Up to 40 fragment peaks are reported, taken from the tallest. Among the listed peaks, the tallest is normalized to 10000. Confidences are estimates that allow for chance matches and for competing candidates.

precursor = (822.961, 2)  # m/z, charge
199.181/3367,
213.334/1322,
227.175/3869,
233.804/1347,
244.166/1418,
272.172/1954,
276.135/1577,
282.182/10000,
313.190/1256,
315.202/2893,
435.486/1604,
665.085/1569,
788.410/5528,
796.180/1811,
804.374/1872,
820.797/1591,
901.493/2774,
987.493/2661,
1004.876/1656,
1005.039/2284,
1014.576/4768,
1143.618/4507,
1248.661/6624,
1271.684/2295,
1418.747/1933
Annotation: int. IAP 282.18 | y7 788.41 | y9 1014.58 | y10 1143.62 | b2 227.18 | a2 199.18 | y8 901.49 | y11 1271.68 | y2 272.17 | y12 1418.75 | int. FQ 276.14
ID: LLFQELLSMNIAPR, very high
Modified residues: none
Theoretical neutral mass: 1643.9069 Da
Matched intensity: 59%
Cleavages seen: 7 of 13
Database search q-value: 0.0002
Protein: DNA-directed RNA polymerase III subunit RPC2 (RET1, P22276)
Residues: 1127-1140
Observed mass: 1643.907 Da
Order taken from the database: S8-A12, P13-R14

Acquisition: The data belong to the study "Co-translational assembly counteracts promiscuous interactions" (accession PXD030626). Source organism: Saccharomyces cerevisiae. Proteins were cut into peptides with trypsin. Acquisition instrument: Orbitrap Fusion Lumos. Fragment m/z values are singly charged equivalents where a charge could be assigned, and as recorded otherwise.